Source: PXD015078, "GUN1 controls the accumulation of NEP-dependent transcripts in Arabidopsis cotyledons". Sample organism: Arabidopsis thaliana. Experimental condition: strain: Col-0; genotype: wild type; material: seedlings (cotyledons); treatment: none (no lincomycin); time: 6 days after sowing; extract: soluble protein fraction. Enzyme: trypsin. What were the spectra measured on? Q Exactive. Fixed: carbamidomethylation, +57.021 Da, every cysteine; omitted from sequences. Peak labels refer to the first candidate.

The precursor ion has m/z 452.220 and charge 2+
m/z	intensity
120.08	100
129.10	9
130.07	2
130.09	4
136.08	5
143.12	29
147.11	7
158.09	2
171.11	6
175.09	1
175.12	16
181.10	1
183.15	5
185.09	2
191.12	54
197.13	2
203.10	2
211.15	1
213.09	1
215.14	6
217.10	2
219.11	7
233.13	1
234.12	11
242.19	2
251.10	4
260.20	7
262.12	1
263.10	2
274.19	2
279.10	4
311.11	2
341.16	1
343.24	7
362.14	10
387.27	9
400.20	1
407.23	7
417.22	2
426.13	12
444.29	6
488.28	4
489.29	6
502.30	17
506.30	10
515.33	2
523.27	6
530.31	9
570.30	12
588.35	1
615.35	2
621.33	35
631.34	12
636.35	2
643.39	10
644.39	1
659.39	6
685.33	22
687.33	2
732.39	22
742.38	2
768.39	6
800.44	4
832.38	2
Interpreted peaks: 147.11 is y1+, 260.20 is y2+, 407.23 is y3+, 570.30 is y4+, 685.33 is y5+, 219.11 is b2+, 129.10 is y1-H2O+, 130.09 is y1-NH3+, 242.19 is y2-H2O+, 506.30 is y4-CH4SO+, 621.33 is y5-CH4SO+, 768.39 is y6-CH4SO+, 191.12 is a2+, 251.10 is DY-CO internal, 263.10 is FD internal, 279.10 is DY internal, 311.11 is YM[+15.9949] internal, 426.13 is DYM[+15.9949] internal, 120.08 is immonium F, 136.08 is immonium Y
Proposed peptide: AFDYM[+15.9949]LK
ID confidence: 99%
Molecular formula: C42H62N8O12S | Monoisotopic mass: 902.4208 Da | Share of listed intensity explained: 56% | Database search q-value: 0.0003 | Observed mass: 902.425 Da | Order taken from the database: A1-F2